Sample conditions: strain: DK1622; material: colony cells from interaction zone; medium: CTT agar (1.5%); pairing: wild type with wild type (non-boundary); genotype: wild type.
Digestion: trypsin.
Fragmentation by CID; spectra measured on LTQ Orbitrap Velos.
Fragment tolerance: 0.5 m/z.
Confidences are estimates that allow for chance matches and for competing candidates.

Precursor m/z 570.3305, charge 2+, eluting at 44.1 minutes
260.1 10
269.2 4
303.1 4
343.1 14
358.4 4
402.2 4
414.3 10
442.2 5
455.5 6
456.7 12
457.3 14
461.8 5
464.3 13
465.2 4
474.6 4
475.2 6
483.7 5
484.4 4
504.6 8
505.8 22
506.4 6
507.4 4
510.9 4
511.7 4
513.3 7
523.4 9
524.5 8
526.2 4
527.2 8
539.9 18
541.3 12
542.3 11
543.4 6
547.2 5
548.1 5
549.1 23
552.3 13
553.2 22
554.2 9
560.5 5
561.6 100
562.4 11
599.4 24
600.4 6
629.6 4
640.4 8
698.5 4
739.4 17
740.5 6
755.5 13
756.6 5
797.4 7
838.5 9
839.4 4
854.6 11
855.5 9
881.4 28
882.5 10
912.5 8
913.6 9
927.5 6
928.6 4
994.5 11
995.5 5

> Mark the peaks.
{"y3": 343.1, "y4": 414.3, "b5": 442.2, "y10^2": 464.3, "b6-18": 523.4, "b6": 541.3, "precursor-18^2": 561.6, "y6": 599.4, "y6 M+1": 600.4, "y8": 755.5, "y8 M+1": 756.6, "b9": 797.4, "y10": 927.5, "y10 M+1": 928.6}

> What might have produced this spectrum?
VLTAGVGQAPAR
Confidence in the match: 0.99
Other candidates: nothing close